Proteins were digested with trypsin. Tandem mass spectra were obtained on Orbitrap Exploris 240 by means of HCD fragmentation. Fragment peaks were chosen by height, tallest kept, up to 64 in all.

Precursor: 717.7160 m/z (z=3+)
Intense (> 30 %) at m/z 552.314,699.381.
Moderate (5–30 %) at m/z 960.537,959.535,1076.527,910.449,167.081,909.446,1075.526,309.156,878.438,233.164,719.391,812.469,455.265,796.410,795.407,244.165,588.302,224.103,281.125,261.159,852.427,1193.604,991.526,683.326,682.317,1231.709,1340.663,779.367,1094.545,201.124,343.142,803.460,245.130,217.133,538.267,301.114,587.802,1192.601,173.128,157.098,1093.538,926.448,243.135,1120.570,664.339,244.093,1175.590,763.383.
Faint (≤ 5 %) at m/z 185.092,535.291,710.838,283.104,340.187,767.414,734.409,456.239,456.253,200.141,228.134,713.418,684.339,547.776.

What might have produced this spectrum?
C[+71.0371]PAPELLGGPSVFIFPPNPK
Posterior probability: 0.99

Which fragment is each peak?
int PS-CO: 157.098
int PS-H2O: 167.081
int PS: 185.092
int FP-CO: 217.133
y4++: 228.134
int FI-CO: 233.164
int EL: 243.135
y2+: 244.165
int FP: 245.130
int FI: 261.159
int PPN: 309.156
int PEL: 340.187
b3+: 343.142
y4+: 455.265
y5-NH3+: 535.291
y5+: 552.314
b6+: 682.317
y6+: 699.381
a7+: 767.414
b7+: 795.407
y7+: 812.469
b8+: 852.427
b9+: 909.446
b9+ isotope: 910.449
y8+: 959.535
y8+ isotope: 960.537
b11-H2O+: 1075.526
b11-H2O+ isotope: 1076.527
b11+: 1093.538
b11+ isotope: 1094.545
b12+: 1192.601

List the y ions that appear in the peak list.
y2, y4, y5, y6, y7 and y8.

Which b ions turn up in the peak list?
b3, b6, b7, b8, b9, b11 and b12.